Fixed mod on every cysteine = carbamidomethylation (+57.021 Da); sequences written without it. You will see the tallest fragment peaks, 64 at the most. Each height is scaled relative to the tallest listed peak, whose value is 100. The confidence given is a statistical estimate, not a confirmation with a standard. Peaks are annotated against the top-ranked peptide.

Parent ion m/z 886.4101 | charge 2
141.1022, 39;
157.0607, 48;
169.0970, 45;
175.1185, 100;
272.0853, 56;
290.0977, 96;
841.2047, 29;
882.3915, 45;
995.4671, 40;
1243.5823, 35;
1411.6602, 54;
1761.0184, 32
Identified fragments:
internal-AP-CO: 141.1022
b2-H2O: 157.0607
internal-AP: 169.0970
y1: 175.1185
b3-H2O: 272.0853
b3: 290.0977
y7: 882.3915
y8: 995.4671
y10: 1243.5823
y12: 1411.6602
Best candidate: SSDAPATFLTQEAYDR
Confidence in the match: very likely, 90%
Mods: none
Molecular formula: C76H114N20O29
Mass error: -0.2 ppm
Matched intensity: 90%
Backbone bonds with an ion: 6 of 15

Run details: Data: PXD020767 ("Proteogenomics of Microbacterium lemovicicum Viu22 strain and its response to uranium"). Origin (species): Microbacterium sp. LEw-1055. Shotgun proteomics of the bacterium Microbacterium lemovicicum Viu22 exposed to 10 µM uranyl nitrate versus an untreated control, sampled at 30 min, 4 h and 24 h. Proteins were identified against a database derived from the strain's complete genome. Sample details: strain: Viu22. The peptides result from digestion with trypsin. Instrument for these spectra: Q Exactive HF.